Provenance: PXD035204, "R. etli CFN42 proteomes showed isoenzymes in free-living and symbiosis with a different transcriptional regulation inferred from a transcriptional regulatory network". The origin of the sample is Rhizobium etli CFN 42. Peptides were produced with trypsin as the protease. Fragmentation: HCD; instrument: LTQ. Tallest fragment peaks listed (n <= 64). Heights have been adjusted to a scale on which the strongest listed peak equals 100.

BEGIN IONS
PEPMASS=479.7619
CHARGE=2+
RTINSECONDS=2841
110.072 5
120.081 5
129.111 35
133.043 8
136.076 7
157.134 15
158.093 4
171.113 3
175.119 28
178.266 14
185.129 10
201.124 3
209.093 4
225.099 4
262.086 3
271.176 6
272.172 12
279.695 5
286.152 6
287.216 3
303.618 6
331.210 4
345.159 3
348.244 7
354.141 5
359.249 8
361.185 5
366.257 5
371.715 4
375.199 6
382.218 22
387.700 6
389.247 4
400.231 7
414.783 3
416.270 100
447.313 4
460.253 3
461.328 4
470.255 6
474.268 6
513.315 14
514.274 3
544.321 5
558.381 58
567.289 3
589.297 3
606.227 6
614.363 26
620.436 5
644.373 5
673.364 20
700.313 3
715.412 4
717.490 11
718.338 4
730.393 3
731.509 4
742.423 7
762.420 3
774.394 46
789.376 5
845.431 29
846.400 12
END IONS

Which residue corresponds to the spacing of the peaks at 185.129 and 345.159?
The gap amounts to 160.030; the matching residue is cysteine (C) with carbamidomethylation at residue mass 160.031.

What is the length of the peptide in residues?
Its length is 8 residues.

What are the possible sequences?
IAC(+57.02)TLQPR
Conf.: 0.99

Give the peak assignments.
774.394: y6
845.431: y7
175.119: y1
614.363: y5
382.218: y3-18
157.134: a2
513.315: y4
272.172: y2
185.129: b2
133.043: imm. C(cam)
400.231: y3
387.700: y6^2
158.093: y1-17
345.159: b3

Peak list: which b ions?
b2 and b3.